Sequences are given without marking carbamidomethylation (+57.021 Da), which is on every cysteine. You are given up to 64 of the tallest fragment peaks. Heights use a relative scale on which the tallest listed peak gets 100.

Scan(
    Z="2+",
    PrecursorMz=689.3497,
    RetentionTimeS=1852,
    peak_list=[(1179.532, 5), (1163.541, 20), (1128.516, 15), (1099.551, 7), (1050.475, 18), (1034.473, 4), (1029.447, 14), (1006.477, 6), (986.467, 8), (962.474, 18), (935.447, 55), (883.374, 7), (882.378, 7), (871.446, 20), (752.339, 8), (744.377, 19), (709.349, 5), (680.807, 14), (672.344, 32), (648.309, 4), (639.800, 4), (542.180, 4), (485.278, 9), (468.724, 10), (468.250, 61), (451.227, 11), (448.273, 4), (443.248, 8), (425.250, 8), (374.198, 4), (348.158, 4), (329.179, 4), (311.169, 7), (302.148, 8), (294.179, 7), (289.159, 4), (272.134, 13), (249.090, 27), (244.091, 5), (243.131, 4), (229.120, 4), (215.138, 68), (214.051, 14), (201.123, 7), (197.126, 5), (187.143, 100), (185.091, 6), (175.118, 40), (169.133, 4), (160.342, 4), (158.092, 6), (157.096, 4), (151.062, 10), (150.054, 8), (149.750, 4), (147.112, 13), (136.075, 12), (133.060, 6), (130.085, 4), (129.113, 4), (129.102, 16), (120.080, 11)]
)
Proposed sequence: TLLDPENM[Oxidation]TTVK (almost certain)
Formula: C58H100N14O22S
Calculated mass: 1376.6857 Da
Precursor error: -0.6 ppm
Intensity explained: 39%
Bonds covered: 6 of 11
Taxon: Caenorhabditis elegans
Order not shown by the fragments: T1-L2, P5-E6, N7-M8, T9-V11
Fragment annotation: {"187.143": "a2", "215.138": "b2", "935.447": "y8", "871.446": "y8-CH4SO", "1050.475": "y9", "129.102": "y1-H2O", "147.112": "y1", "986.467": "y9-CH4SO", "443.248": "b4", "1099.551": "y10-CH4SO", "709.349": "y6", "197.126": "b2-H2O", "130.085": "y1-NH3", "448.273": "y4"}

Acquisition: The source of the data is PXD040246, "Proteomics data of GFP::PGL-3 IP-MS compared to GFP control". Species sampled: Caenorhabditis elegans. Conditions of this sample: material: embryos; treatment: heat stress (26 °C); extract: GFP-Trap immunoprecipitation. Proteins were subjected to digestion with trypsin. Measured on Orbitrap Exploris 480 (HCD).